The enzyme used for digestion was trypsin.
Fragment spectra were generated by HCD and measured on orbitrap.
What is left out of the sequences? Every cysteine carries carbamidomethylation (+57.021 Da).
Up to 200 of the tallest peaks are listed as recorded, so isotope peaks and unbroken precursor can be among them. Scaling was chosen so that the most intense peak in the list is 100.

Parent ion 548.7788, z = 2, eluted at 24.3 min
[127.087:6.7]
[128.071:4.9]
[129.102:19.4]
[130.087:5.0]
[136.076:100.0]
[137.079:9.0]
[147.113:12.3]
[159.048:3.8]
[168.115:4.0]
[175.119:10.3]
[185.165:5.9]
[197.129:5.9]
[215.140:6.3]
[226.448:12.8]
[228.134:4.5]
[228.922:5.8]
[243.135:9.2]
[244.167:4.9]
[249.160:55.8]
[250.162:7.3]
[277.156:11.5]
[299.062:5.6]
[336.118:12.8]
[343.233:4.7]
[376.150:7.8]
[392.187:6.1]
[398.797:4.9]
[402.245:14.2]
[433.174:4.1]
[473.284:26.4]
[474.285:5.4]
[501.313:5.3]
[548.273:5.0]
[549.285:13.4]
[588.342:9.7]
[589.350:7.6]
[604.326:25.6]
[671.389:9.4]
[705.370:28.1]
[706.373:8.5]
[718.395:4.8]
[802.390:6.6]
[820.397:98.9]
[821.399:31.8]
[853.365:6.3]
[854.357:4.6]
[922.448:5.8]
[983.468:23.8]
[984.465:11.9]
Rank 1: LYDTMAGAVR, 0.99
Formula: C47H77N13O15S
Calculated monoisotopic mass: 1095.5383 Da
Error: +4.3 ppm
Share of listed intensity explained: 70%
Backbone bonds with an ion: 7 of 9
Observed mass: 1095.543 Da
Marked peaks: 175.12 -> y1, 402.25 -> y4, 473.28 -> y5, 604.33 -> y6, 705.37 -> y7, 820.40 -> y8, 983.47 -> y9, 277.16 -> b2, 392.19 -> b3, 922.45 -> b9, 802.39 -> y8-H2O, 249.16 -> a2, 228.13 -> internal GAV, 136.08 -> imm Y, 137.08 -> imm Y isotope, 250.16 -> a2 isotope, 474.29 -> y5 isotope, 706.37 -> y7 isotope, 821.40 -> y8 isotope, 984.47 -> y9 isotope